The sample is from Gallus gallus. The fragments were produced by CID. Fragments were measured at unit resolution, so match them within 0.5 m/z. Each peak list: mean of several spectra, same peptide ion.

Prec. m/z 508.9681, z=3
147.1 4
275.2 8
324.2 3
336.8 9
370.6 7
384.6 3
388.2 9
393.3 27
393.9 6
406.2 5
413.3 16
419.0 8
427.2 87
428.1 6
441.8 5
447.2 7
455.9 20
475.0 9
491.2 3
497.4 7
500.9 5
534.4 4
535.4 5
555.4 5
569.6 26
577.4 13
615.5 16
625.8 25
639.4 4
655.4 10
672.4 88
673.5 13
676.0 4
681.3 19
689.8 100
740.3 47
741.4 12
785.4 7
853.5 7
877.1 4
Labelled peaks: 147.1 = y1; 275.2 = y2; 388.2 = y3; 615.5 = y5; 672.4 = y6; 336.8 = y6(2+); 785.4 = y7; 393.3 = y7(2+); 475.0 = y8(2+); 577.4 = b5; 740.3 = b6; 853.5 = b7; 427.2 = b7(2+); 455.9 = b8(2+); 569.6 = b10(2+); 625.8 = b11(2+); 689.8 = b12(2+); 655.4 = y6-17; 681.3 = b12-18(2+) or b12-17(2+); 673.5 = y6 iso1; 741.4 = b6 iso1
Rank 1: NHVLLYLGNILQK
ID confidence: 0.99
Modifications: none | Elemental formula: C71H117N19O18 | Share of listed intensity explained: 84% | Bonds covered: 7 of 12 | Taxon: Gallus gallus | Order not shown by the fragments: N1-L5, N9-I10